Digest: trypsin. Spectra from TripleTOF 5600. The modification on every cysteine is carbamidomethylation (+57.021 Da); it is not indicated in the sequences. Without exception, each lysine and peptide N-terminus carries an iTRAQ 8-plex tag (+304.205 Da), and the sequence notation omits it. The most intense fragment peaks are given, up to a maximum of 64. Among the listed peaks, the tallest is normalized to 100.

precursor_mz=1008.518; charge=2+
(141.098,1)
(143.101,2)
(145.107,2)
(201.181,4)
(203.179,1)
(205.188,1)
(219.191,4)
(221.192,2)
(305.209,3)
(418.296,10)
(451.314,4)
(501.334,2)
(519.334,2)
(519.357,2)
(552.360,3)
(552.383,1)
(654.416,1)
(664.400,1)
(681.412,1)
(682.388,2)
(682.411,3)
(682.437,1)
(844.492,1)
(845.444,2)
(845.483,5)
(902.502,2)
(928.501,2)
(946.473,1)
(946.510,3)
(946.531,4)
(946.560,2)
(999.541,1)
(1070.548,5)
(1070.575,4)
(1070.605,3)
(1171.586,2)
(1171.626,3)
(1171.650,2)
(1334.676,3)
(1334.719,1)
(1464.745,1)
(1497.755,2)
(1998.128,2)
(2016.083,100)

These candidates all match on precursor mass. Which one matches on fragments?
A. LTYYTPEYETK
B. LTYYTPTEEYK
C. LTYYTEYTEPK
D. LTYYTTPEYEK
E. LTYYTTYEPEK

LTYYTPEYETK (A).

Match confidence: firm
Explained peaks:
b1: 418.30
y1: 451.31
b2-H2O: 501.33
b2: 519.36
y2: 552.36
a3: 654.42
b3-H2O: 664.40
y3: 681.41
b3: 682.41
y4: 844.49
b4: 845.48
b5-H2O: 928.50
b5: 946.51
parent-H2O²⁺: 999.54
y6: 1070.58
y7: 1171.63
y8: 1334.68
b9: 1464.75
y9: 1497.76
parent: 2016.08